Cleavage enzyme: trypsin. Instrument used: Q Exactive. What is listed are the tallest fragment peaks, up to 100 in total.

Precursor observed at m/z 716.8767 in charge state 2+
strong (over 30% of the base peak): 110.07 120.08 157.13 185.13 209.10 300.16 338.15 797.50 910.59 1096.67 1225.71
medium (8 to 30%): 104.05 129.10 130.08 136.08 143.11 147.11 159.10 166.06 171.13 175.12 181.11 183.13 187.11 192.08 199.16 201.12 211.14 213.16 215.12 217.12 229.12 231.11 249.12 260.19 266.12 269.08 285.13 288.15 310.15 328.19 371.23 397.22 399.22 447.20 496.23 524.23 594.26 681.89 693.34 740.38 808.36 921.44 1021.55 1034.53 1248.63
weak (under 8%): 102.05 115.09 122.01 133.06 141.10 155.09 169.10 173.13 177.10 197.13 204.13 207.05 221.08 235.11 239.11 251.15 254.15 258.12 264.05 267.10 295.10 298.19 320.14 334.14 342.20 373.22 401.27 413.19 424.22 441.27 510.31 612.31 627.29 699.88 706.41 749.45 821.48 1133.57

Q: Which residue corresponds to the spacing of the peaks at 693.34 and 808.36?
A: A difference of 115.02 is observed; it matches aspartate (D), residue mass 115.03.

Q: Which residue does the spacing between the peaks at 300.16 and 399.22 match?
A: Delta = 99.06; match: valine (V) (residue mass 99.07).

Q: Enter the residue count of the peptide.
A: A total of 12 residues.

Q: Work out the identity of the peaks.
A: y3 +HQY 447.20, y4 +F 594.26, y5 +V 693.34, y6 +D 808.36, y7 +I 921.44, y8 +I 1034.53, y10 +DV 1248.63, b3 +AID 300.16, b4 +V 399.22, b8-H2O 821.48, a2 157.13, a4 371.23, internal IDV 328.19, internal IID 342.20, internal FHQ 413.19, internal IDVI 441.27, Imm-H 110.07, Imm-F 120.08

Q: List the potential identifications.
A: AIDVIIDVFHQY
Reliability: very strong
Could also be: none

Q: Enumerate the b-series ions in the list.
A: b3 and b4.

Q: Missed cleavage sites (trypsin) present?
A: None present.